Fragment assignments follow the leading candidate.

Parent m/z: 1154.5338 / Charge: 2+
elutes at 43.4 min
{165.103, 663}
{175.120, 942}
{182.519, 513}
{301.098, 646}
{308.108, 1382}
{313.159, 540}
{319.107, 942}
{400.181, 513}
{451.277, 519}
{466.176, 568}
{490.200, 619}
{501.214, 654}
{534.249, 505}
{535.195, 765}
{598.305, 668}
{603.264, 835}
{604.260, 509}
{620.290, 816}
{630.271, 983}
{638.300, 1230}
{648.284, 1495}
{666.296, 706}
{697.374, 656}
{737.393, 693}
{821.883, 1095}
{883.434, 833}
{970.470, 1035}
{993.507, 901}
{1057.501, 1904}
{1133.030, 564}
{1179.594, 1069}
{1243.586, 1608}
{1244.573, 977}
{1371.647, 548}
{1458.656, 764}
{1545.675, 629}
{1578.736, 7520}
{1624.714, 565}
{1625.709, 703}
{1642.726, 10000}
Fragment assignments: 175.120 = y1, 598.305 = y4, 697.374 = y5, 883.434 = y7, 970.470 = y8, 1057.501 = y9, 1243.586 = y10, 1371.647 = y11, 1458.656 = y12, 821.883 = y14²⁺, 308.108 = b2, 466.176 = b4, 666.296 = b6, 993.507 = y9-CH4SO, 1625.709 = y14-NH3, 535.195 = b5-H2O, 648.284 = b6-H2O, 638.300 = a6, 301.098 = int. C(+57.02)GT-H2O, 319.107 = int. C(+57.02)GT
Proposed peptide: FC(+57.02)GTSLPSSQWSSGEVM(+15.99)YLR 0.99
Mods: carbamidomethylation on C2 and oxidation on M17 | Formula: C100H150N26O33S2 | Explained intensity: 40% | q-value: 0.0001 | Organism: Homo sapiens | Observed mass: 2307.053 Da

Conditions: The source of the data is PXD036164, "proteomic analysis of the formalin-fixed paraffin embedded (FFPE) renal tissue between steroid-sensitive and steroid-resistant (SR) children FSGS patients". The sample was taken from Homo sapiens. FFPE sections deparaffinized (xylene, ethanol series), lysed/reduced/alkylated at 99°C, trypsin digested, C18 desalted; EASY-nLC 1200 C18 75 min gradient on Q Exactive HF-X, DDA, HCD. Sample details: material: kidney biopsy, formalin-fixed paraffin-embedded; clinical group: focal segmental glomerulosclerosis (children). Cleaved with trypsin. The method of fragmentation was HCD.